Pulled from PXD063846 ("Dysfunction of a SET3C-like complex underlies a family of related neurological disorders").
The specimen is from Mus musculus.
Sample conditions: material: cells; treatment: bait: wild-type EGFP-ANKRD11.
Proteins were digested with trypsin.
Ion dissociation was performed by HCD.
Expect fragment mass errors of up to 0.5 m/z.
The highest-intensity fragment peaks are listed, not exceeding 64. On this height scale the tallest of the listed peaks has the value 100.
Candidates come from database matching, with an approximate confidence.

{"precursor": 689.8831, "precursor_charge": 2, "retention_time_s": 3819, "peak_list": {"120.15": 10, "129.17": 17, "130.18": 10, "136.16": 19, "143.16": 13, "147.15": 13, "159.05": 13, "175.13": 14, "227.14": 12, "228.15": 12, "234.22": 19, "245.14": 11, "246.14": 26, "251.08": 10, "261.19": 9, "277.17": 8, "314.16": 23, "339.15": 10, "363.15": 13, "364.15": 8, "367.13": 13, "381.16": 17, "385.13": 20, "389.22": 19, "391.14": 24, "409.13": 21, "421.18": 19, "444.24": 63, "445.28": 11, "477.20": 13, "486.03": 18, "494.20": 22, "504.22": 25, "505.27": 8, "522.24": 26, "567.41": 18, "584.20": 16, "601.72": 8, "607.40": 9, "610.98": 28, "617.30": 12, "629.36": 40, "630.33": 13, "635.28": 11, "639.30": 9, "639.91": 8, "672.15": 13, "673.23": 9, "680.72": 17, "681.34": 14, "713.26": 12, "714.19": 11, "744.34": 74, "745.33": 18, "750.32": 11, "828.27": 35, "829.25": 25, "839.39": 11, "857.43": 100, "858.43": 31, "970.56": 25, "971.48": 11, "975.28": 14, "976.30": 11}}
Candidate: TGSYLLDGKPLSK
Reliability: 99%
Lower-ranked matches: -
PTMs: none
Elemental formula: C62H103N15O20
Mass error: +0.9 ppm
Explained intensity: 60%
Protein match: Ankyrin repeat domain-containing protein 11 (Ankrd11, E9Q4F7)
Protein's organism: Mus musculus
Cleavage: one end was not made by the enzyme
Fragment matches:
- y1, 147.15
- y2, 234.22
- y4, 444.24
- y6, 629.36
- y7, 744.34
- y8, 857.43
- y9, 970.56
- y10++, 567.41
- y11++, 610.98
- y12++, 639.30
- b2, 159.05
- b3, 246.14
- b4, 409.13
- b5, 522.24
- b6, 635.28
- b7, 750.32
- b3-H2O, 228.15
- b4-H2O, 391.14
- b5-H2O, 504.22
- b6-H2O, 617.30
- a4, 381.16
- a5, 494.20
- immonium Y, 136.16
- y4 13C, 445.28
- b5-H2O 13C, 505.27
- y6 13C, 630.33
- y7 13C, 745.33
- y8 13C, 858.43
- y9 13C, 971.48